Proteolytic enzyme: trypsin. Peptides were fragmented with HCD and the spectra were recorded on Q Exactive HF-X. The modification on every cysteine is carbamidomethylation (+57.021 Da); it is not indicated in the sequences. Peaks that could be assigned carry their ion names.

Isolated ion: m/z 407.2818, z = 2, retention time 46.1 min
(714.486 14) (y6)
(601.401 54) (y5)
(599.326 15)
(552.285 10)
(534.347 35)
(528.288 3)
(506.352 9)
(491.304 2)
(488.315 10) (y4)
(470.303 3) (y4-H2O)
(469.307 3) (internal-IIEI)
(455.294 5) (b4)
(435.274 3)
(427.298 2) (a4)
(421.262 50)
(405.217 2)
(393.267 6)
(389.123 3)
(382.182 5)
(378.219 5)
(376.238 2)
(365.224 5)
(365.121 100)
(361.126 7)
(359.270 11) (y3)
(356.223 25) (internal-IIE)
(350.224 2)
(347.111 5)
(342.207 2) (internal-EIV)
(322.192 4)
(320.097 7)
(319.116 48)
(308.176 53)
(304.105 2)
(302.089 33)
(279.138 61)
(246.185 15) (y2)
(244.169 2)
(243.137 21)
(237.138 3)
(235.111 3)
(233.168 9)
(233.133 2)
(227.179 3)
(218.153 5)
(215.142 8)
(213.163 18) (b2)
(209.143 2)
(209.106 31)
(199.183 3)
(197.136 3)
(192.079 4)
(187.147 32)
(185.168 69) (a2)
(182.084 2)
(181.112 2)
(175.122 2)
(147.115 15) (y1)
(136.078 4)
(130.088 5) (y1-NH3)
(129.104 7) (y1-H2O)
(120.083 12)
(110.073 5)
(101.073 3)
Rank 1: VIIEIVK [tentative, 50%] / VIIELVK [tentative, 50%]
The sequence fits with Ile and with Leu.
Observed mass: 812.549 Da